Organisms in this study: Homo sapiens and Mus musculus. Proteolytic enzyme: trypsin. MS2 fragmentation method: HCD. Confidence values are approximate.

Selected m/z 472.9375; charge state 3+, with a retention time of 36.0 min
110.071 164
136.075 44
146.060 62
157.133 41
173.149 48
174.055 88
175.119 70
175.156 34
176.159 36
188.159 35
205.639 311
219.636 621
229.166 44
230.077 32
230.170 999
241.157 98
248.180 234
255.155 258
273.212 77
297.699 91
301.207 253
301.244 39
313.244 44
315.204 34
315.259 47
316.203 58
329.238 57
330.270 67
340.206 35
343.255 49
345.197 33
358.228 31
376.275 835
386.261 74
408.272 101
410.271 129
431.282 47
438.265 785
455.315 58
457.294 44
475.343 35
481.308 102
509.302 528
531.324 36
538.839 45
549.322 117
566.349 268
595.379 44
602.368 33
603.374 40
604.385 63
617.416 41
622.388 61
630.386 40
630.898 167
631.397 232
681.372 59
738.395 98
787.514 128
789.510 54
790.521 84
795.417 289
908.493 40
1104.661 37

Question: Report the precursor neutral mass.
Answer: Result 1415.791 Da; calc: (m/z − 1.00728) × 3.

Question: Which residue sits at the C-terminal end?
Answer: Lysine [K].

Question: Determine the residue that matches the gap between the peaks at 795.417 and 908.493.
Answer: Subtraction gives 113.076, which matches the residue mass of leucine or isoleucine (L/I) (113.084).

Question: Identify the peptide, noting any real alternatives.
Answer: [TMT6plex]-AHALGGDW[Trp->Kynurenin]K[TMT6plex] (90%)

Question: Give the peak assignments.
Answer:
- immonium H, 110.071
- b2(2+), 219.636
- GGD internal, 230.077
- cleaved tag, 230.170
- b3(2+), 255.155
- a1, 273.212
- b1, 301.207
- b5(2+), 340.206
- y1, 376.275
- a2, 410.271
- b2, 438.265
- a3, 481.308
- b3, 509.302
- y2-NH3, 549.322
- y2, 566.349
- b4, 622.388
- y3, 681.372
- y4, 738.395
- y5, 795.417
- y6, 908.493

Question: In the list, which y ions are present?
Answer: y1, y2, y3, y4, y5 and y6.

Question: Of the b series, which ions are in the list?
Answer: b1, b2, b3, b4 and b5.